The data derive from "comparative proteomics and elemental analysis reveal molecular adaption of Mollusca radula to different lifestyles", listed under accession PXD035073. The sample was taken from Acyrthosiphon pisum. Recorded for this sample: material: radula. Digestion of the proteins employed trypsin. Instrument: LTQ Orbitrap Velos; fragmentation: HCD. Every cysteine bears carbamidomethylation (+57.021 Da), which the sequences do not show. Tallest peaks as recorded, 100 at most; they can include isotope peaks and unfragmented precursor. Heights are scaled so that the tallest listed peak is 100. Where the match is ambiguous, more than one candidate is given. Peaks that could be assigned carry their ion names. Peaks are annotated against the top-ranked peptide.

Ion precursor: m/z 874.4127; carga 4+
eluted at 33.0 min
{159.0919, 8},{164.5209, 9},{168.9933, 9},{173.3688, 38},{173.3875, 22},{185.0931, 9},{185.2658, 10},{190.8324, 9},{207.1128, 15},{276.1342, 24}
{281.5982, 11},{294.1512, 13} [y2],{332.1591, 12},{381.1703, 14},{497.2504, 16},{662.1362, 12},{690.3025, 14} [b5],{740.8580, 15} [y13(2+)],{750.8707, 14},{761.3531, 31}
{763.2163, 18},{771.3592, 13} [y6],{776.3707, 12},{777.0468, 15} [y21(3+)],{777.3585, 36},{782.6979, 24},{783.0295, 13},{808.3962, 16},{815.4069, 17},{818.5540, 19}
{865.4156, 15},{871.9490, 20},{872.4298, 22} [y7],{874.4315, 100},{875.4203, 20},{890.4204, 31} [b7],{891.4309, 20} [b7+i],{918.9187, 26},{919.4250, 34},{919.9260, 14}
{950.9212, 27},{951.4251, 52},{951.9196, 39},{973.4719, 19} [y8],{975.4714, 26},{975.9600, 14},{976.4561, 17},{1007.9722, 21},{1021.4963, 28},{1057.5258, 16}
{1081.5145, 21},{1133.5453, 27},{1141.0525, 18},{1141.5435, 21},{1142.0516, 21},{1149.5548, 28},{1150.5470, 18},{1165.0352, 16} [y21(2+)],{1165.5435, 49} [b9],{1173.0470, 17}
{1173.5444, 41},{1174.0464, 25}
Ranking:
1. FRCPESLFQPSFLGMESAGIHETTYNSIM[+15.9949]K as its M+1 isotope [0.90]
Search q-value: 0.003; Protein match: Actin (A0A8R2A9Y3); Protein positions: 256-285